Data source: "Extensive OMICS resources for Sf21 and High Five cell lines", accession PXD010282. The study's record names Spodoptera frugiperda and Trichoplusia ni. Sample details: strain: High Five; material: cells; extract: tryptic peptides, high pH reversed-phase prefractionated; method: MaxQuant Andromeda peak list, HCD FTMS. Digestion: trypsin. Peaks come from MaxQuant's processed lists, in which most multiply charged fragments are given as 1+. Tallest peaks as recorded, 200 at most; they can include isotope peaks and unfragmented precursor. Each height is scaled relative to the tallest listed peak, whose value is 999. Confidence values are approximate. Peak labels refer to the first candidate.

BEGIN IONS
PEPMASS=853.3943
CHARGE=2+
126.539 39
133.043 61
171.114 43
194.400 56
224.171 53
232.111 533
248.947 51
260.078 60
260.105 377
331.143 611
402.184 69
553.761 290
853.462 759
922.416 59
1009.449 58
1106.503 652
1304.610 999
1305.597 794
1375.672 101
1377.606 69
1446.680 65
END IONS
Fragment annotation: 922.416 = y10, 1009.449 = y11 +S, 1106.503 = y12 +P, 553.761 = y12 2+, 1304.610 = y14 +PT, 1375.672 = y15 +A, 1446.680 = y16 +A, 260.105 = b2 +C[Carbamidomethyl]V, 331.143 = b3 +A, 402.184 = b4 +A, 133.043 = a1, 232.111 = a2, 171.114 = internal VA
Top hit: C[Carbamidomethyl]VAAPTPSSSGASGSVDR - 90%
PTMs: carbamidomethylation on C1; Bond coverage: 6 of 17; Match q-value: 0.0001; Protein: PCNA-associated factor (LOC113508876, A0A7E5X545); Residues: 22-39; Taxon: Trichoplusia ni; Observed mass: 1704.774 Da